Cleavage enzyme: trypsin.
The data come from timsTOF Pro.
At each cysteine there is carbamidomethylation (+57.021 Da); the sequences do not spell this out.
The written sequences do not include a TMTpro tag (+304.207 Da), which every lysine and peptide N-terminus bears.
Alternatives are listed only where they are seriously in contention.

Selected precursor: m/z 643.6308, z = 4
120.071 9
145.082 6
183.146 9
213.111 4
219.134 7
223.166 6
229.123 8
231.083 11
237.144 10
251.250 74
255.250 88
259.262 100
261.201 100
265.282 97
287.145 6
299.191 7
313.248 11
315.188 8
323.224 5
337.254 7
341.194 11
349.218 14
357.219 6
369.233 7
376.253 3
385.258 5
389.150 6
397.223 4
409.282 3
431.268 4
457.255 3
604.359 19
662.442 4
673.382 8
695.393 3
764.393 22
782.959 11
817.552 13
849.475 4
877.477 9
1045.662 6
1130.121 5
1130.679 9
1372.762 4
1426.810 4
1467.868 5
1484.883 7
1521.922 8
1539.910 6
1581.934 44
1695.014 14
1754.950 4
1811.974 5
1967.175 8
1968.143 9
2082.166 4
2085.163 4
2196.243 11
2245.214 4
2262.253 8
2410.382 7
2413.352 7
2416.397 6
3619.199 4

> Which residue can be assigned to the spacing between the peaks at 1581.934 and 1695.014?
A gap of 113.080 fits leucine or isoleucine (L/I), residue mass 113.084.

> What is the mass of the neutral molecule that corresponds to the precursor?
Evaluating 4 × (m/z − 1.00728) gives 2570.494 Da.

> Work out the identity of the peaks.
mz,ion
385.258,y3
817.552,y4
409.282,y4++
1130.679,y7
1484.883,y10
1581.934,y11
1695.014,y12
1968.143,y14
2196.243,y16
376.253,b1
604.359,b3
764.393,b4
877.477,b5
1754.950,b13
1467.868,y10-NH3
782.959,y11-NH3++
849.475,a5
389.150,int. LDC

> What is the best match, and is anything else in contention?
ALDCILPPTRPTDKPLR, probability 99%